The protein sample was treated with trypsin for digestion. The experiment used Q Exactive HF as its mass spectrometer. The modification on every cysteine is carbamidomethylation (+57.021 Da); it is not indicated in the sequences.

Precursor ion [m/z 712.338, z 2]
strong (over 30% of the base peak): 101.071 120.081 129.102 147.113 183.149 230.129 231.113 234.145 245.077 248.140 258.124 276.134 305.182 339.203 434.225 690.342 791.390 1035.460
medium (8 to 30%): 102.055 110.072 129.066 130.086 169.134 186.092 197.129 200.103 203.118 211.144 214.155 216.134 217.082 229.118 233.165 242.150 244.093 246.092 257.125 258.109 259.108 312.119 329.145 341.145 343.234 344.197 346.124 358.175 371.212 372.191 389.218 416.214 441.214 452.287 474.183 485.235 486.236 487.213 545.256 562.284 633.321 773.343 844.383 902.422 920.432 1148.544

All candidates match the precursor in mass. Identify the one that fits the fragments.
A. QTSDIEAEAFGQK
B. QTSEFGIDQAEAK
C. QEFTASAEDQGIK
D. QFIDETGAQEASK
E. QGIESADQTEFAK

(D)

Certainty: high, 99%
Explained peaks: a1 (101.071); imm(E) (102.055); imm(F) (120.081); internal GA (129.066); y1-H2O (129.102); y1-NH3 (130.086); y1 (147.113); internal AQ (200.103); y2-H2O (216.134); internal DE-CO (217.082); internal ID (229.118); y2 (234.145); internal DE (245.077); a2 (248.140); internal GAQ (257.125); internal QE (258.109); b2-H2O (258.124); b2-NH3 (259.108); b2 (276.134); y3 (305.182); internal AQE (329.145); internal DET (346.124); internal TGAQ (358.175); b3-H2O (371.212); b3-NH3 (372.191); b3 (389.218); y4-H2O (416.214); y4 (434.225); b4-H2O (486.236); y5-NH3 (545.256); y5 (562.284); y6 (633.321); y7 (690.342); b7-H2O (773.343); y8 (791.390); b8-H2O (844.383); y9-H2O (902.422); y9 (920.432); y10 (1035.460); y11 (1148.544)